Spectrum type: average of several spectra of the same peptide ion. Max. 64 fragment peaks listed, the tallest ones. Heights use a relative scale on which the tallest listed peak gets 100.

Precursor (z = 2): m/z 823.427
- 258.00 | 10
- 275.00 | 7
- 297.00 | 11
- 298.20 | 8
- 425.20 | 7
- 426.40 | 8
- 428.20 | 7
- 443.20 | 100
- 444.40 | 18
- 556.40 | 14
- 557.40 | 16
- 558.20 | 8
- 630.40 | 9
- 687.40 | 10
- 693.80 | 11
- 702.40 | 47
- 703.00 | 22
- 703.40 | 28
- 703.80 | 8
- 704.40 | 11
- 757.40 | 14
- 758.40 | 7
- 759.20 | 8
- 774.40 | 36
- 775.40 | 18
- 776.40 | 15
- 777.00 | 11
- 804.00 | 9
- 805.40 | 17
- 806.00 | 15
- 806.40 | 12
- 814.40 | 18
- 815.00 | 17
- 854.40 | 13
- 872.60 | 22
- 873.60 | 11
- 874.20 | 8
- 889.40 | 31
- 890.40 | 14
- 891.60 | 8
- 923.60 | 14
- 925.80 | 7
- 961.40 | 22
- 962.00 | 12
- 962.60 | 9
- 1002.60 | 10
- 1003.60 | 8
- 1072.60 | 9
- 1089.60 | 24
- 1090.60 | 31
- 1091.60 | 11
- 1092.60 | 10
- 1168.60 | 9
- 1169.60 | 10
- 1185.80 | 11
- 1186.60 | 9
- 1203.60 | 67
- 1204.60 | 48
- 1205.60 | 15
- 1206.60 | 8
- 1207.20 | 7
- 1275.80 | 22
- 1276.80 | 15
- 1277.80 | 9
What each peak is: 275.00 y2; 425.20 y4-18; 426.40 y4-17; 428.20 b4; 443.20 y4; 444.40 y4 iso1; 556.40 y5; 557.40 b5; 687.40 y6; 702.40 y13^2; 757.40 b7; 758.40 b7 iso1; 774.40 y7; 775.40 y7 iso1; 814.40 precursor-18^2; 854.40 b8-18; 872.60 b8; 873.60 b8 iso1; 889.40 y8; 890.40 y8 iso1; 1002.60 y9; 1072.60 b10-18 or y10-17; 1089.60 y10; 1090.60 b10; 1091.60 b10 iso1; 1203.60 b11; 1204.60 b11 iso1; 1275.80 y12; 1276.80 y12 iso1
Possible sequences:
  LEKGESIDSMIPAQK [secure, 99%]
PTMs: none; Molecular formula: C70H120N18O25S; Calculated monoisotopic mass: 1644.8393 Da; Bonds covered: 11 of 14; Order taken from the database: L1-E2, P12-A13, Q14-K15

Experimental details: In terms of species, the sample is from Danio rerio. Fragmentation was carried out by CID. Fragment m/z values are accurate only to about 0.5.